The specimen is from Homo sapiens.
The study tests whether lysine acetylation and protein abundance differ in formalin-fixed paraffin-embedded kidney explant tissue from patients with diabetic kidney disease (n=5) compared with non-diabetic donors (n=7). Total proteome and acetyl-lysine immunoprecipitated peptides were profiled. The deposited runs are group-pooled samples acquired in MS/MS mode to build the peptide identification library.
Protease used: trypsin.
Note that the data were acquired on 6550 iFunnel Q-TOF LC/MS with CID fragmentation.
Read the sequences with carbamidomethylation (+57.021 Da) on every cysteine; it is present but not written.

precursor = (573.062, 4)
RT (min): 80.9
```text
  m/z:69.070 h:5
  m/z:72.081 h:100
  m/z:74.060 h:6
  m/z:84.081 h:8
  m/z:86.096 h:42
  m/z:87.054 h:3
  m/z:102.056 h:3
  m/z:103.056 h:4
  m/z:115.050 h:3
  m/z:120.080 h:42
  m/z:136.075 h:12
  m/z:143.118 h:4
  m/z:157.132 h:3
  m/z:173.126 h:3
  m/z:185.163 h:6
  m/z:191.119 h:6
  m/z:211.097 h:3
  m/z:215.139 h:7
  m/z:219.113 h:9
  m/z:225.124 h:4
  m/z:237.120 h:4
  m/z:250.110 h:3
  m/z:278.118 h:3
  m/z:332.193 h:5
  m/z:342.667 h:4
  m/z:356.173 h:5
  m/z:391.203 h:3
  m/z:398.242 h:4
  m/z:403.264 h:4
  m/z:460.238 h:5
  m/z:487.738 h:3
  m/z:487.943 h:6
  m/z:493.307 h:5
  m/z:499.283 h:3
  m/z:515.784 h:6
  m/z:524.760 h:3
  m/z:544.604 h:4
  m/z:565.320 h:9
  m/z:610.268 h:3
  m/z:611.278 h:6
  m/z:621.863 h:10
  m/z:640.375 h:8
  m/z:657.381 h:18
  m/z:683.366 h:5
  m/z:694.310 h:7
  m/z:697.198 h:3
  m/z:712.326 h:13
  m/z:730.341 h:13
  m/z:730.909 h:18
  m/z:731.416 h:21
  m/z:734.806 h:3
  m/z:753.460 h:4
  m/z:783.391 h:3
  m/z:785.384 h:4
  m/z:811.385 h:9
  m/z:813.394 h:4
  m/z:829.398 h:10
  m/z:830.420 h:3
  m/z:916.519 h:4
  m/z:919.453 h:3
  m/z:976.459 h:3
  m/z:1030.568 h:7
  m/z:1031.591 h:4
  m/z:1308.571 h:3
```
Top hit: ELDRDTVFALVNYIFFK(+14.02)GK (tentative); else ELDRDTVFALVNYIFFKGK(+14.02) (tentative)
The fragments leave the site open.
Protein match: Alpha-1-antitrypsin (SERPINA1, P01009)
Location: 199-217
Neutral mass: 2288.219 Da
Assignments, assuming the first: 72.081 [imm. V], 86.096 [imm. L/I], 120.080 [imm. F], 731.416 [y12++ isotope], 730.909 [y12++], 657.381 [y11++], 712.326 [b6-H2O], 730.341 [b6], 136.075 [imm. Y], 621.863 [y10++], 829.398 [b7], 219.113 [internal FA], 811.385 [b7-H2O], 565.320 [y9++], 640.375 [y5], 84.081 [imm. K-NH3], 1030.568 [y8], 215.139 [a2], 74.060 [y1++], 611.278 [b5-H2O], 515.784 [y8++], 493.307 [y4], 332.193 [internal FAL], 225.124 [b2-H2O], 753.460 [y6], 916.519 [y7], 976.459 [b8], 87.054 [imm. N], 102.056 [a1]